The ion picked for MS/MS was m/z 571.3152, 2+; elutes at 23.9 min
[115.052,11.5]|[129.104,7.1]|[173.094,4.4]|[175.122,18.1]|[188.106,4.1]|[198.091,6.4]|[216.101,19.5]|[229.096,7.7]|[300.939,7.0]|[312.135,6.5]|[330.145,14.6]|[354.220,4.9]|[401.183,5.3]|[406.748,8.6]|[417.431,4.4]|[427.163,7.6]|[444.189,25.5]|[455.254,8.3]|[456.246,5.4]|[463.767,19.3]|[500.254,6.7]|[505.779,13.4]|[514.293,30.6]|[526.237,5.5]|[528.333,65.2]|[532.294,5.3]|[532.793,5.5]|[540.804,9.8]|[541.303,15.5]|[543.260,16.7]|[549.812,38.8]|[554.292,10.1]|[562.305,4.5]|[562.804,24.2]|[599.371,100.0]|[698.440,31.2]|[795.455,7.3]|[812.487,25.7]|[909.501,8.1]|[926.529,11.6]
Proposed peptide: [Carbamyl]-ATNNVAPQKR (prob. 85%); alternatively something else (prob. 15%)
Mass error: +13.9 ppm
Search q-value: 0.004
Protein match: Small ribosomal subunit protein uS12 (rpsL, A0AB35G0L6)
Residues: 35-44
Residues whose order the peaks leave open: P7-K9
Matched peaks: 115.052 -> b1, 175.122 -> y1, 188.106 -> a2, 198.091 -> b2-18, 216.101 -> b2, 229.096 -> int NN, 312.135 -> b3-18, 330.145 -> b3, 354.220 -> int PQK, 406.748 -> y7^2, 427.163 -> b4-17, 444.189 -> b4, 455.254 -> y8-17^2, 463.767 -> y8^2, 505.779 -> y9-17^2, 514.293 -> y9^2, 526.237 -> b5-17, 528.333 -> y4, 543.260 -> b5, 562.305 -> parent-18^2, 562.804 -> parent-17^2, 599.371 -> y5, 698.440 -> y6, 795.455 -> y7-17, 812.487 -> y7, 909.501 -> y8-17, 926.529 -> y8

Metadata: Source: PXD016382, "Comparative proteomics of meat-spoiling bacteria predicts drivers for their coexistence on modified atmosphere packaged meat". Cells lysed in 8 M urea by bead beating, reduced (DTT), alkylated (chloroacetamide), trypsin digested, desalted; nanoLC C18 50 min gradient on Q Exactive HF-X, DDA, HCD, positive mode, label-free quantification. Conditions of this sample: material: bacterial cells; medium: meat simulation medium; time: exponential growth phase. Digestion protease: trypsin. Spectra from Q Exactive HF-X, fragmentation method HCD.